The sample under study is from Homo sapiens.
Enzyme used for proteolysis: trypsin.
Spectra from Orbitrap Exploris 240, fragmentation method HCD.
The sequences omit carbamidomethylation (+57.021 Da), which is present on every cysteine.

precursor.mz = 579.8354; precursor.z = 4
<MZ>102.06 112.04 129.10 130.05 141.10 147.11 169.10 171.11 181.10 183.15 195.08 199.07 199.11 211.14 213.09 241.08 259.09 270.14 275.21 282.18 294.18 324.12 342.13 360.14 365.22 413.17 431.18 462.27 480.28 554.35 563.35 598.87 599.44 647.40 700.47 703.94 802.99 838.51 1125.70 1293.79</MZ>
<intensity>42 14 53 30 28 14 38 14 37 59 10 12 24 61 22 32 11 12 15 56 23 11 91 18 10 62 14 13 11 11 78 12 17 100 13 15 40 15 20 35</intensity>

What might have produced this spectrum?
{"[Acetyl]-SETAPLAPTIPAPAEKTPVKKK": "99%"}

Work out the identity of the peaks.
147.11 y1
275.21 y2
700.47 y6
1125.70 y10
563.35 y10^2
598.87 y11^2
1293.79 y12
647.40 y12^2
703.94 y13^2
802.99 y15^2
838.51 y16^2
130.05 b1
259.09 b2
360.14 b3
431.18 b4
129.10 y1-H2O
554.35 y10-H2O^2
241.08 b2-H2O
342.13 b3-H2O
413.17 b4-H2O
102.06 a1
141.10 internal AP-CO
169.10 internal AP
171.11 internal PT-CO
181.10 internal PT-H2O
183.15 internal PL-CO
199.11 internal PT
211.14 internal PL
270.14 internal TAP
282.18 internal APL
480.28 internal PLAPT